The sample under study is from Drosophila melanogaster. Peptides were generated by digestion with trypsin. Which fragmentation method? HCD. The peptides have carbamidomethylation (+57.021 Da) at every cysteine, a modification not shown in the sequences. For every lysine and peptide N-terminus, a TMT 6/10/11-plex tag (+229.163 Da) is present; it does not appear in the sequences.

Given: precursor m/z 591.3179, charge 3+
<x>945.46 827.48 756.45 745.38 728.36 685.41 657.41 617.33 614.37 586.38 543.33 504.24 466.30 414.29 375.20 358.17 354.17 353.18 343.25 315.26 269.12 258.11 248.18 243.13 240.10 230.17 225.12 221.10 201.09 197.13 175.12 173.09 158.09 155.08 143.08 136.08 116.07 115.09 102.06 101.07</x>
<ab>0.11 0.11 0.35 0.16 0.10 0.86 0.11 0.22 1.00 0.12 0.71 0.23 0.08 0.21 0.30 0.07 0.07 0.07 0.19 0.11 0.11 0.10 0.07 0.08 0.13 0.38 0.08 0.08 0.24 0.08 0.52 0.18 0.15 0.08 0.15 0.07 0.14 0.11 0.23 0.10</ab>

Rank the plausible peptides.
LAEAAAAAEQLEAER - confident, 99%

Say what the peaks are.
101.07: immonium Q, 102.06: immonium E, 115.09: internal AA-28, 143.08: internal AA, 158.09: y1-17, 173.09: internal AE-28, 175.12: y1, 201.09: internal AE, 225.12: internal LE-18, 230.17: whole tag, 240.10: internal EQ-18, 243.13: internal LE, 258.11: internal EQ, 315.26: a1, 343.25: b1, 358.17: y3-17, 375.20: y3, 414.29: b2, 504.24: y4, 543.33: b3, 586.38: a4, 614.37: b4, 617.33: y5, 657.41: a5, 685.41: b5, 728.36: y6-17, 745.38: y6, 756.45: b6, 827.48: b7, 945.46: y8

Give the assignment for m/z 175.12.
The ion observed at m/z 175.12 is y1. It represents the last residue (R), charge 1+.

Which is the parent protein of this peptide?
Beag (beag, Q9VHH8), residues 204 to 218.